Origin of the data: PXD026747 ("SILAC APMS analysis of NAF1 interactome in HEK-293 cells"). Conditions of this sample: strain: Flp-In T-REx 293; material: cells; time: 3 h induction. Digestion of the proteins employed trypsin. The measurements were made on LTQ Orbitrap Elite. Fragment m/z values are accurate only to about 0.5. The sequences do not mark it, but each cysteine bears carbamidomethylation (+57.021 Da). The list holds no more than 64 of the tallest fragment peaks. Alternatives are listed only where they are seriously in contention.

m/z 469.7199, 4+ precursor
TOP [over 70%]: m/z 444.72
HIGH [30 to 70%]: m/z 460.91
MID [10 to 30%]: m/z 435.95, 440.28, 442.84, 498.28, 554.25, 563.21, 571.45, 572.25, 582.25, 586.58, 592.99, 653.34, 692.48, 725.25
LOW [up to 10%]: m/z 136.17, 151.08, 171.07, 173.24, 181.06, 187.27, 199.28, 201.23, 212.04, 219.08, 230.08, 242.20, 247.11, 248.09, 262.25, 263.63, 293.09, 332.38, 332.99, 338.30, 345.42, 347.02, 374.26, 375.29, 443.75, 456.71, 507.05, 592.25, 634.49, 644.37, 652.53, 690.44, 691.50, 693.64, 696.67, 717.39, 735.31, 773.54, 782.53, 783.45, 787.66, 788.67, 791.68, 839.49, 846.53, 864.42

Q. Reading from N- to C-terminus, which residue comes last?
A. Lysine, symbol K.

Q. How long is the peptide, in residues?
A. Length: 16 residues.

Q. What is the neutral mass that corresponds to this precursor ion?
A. Neutral mass = 4 × (m/z − 1.00728) = 1874.850 Da.

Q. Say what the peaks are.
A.
* 634.49 = y5
* 374.26 = y6++ +I
* 442.84 = y7++ +H
* 507.05 = y8++ +Q
* 571.45 = y9++ +E
* 435.95 = y10+++ +Y
* 782.53 = y13++ +DGS
* 839.49 = y14++ +N
* 592.25 = y15+++ +P
* 199.28 = b2 +TP
* 735.31 = b7
* 171.07 = a2
* 554.25 = b6-H2O or y14-H2O+++

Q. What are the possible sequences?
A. TPNDGSYEQHISHMQK(+4.03) - confident

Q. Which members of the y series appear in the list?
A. y5, y6, y7, y8, y9, y10, y13, y14 and y15.

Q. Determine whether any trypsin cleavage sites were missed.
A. No missed cleavages.